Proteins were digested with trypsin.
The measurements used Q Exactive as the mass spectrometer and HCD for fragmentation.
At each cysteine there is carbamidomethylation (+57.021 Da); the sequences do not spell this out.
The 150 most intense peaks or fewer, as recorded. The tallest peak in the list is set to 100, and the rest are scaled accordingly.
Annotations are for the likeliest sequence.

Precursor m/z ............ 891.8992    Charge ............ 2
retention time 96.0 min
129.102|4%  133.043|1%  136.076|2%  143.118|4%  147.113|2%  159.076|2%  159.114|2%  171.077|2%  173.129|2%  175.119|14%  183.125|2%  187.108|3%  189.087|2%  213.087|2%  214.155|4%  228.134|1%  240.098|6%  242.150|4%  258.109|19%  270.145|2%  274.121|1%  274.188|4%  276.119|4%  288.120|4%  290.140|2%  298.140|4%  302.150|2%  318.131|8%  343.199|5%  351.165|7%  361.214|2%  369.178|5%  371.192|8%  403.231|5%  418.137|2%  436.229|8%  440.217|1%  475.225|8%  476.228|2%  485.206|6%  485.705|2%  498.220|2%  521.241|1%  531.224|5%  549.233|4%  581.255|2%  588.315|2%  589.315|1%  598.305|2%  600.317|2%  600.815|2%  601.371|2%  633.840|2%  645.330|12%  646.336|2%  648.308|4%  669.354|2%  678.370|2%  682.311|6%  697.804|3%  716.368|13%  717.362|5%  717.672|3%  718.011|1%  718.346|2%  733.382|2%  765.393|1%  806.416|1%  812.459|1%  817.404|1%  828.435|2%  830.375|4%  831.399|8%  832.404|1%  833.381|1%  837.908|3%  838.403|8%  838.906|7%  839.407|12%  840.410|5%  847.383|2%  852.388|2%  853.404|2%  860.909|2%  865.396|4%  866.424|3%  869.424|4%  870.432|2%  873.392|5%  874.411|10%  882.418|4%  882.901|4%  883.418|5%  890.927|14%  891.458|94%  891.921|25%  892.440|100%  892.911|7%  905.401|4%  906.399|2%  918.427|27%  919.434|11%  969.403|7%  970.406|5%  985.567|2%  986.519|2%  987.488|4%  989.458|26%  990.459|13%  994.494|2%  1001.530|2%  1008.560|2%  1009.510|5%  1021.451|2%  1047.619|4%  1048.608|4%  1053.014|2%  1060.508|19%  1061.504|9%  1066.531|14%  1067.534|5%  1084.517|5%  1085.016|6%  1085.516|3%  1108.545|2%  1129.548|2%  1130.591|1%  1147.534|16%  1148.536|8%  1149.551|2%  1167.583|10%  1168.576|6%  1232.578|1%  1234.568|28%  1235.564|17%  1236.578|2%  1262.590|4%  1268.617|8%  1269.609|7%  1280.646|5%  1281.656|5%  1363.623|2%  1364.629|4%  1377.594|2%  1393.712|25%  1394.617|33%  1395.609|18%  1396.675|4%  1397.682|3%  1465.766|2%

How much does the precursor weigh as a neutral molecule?
1781.784 Da, calculated as (m/z − 1.00728) × 2.

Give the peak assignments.
175.119: y1
475.225: y4
588.315: y5
645.330: y6
716.368: y7
831.399: y8
918.427: y9
989.458: y10
1060.508: y11
1147.534: y12
1234.568: y13
697.804: y14 2+
189.087: b2
276.119: b3
549.233: b5
171.077: b2-H2O
258.109: b3-H2O
371.192: b4-H2O
531.224: b5-H2O
521.241: a5
882.901: prec-H2O 2+
159.076: int(SA)
228.134: int(LN)
242.150: int(AGL)
274.121: int(IC)
133.043: C(cam) immonium
476.228: y4 13C
589.315: y5 13C
646.336: y6 13C
832.404: y8 13C
919.434: y9 13C
990.459: y10 13C
1061.504: y11 13C
1148.536: y12 13C
1235.564: y13 13C
1236.578: y13 13C2

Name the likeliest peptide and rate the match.
TSSICSSAASDAGLNADR, 99%